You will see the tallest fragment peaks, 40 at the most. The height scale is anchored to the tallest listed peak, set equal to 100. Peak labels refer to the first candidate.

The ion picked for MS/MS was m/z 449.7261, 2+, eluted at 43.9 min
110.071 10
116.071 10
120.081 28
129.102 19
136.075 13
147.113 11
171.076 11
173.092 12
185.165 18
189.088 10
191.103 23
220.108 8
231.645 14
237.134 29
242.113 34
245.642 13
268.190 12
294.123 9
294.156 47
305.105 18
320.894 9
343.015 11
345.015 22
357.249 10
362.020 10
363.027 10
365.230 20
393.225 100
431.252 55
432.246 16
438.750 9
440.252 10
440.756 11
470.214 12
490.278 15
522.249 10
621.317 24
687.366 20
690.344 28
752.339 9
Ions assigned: 110.071 is immonium H | 173.092 is y2-H2O | 191.103 is y2 | 237.134 is b2 | 245.642 is b5²⁺ | 294.156 is b3 | 365.230 is a4 | 393.225 is b4 | 490.278 is b5 | 621.317 is b6 | 690.344 is b7-H2O
Best candidate: VHGVPMSTA, 99%
PTMs: none
Chemical formula: C38H63N11O12S
Calculated monoisotopic mass: 897.4378 Da
Precursor error: -0.2 ppm
Bonds covered: 6 of 8
Residues the ladder does not order: V1-H2, T8-A9

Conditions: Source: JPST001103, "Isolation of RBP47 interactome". organism=Arabidopsis thaliana. Digestion was done with trypsin. Instrument for these spectra: LTQ Orbitrap.